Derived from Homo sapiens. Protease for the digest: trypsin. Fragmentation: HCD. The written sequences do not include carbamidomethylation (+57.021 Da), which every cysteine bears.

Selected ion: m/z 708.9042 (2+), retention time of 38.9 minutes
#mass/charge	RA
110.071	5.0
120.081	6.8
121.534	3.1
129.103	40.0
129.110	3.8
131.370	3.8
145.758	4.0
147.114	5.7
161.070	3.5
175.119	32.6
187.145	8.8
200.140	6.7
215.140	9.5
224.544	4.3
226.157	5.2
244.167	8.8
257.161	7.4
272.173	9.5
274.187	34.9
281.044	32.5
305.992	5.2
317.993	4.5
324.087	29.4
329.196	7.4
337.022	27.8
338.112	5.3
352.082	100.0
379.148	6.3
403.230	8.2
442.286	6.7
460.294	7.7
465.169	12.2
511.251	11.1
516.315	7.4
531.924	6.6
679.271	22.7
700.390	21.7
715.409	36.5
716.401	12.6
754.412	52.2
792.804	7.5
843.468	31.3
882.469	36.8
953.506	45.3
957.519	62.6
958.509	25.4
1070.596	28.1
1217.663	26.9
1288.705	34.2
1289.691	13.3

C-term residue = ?
Arginine (R).

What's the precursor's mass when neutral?
Evaluating 2 × (m/z − 1.00728) gives 1415.794 Da.

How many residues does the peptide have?
12 residues.

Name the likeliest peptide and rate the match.
1. KAFLNQAQIEVR	99%

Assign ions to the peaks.
y1 175.119
y2 274.187
y3 403.230
y4 516.315
y6 715.409
y7 843.468
y8 957.519
y9 1070.596
y10 1217.663
y11 1288.705
b2 200.140
b4 460.294
y2-NH3 257.161
b3-H2O 329.196
b4-H2O 442.286
precursor-NH3^2 700.390
imm(F) 120.081

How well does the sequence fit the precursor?
The deviation from the calculated m/z of 708.9015 is +3.8 ppm.

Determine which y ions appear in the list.
y1, y2, y3, y4, y6, y7, y8, y9, y10 and y11.

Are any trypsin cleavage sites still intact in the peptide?
missed=1; after K1.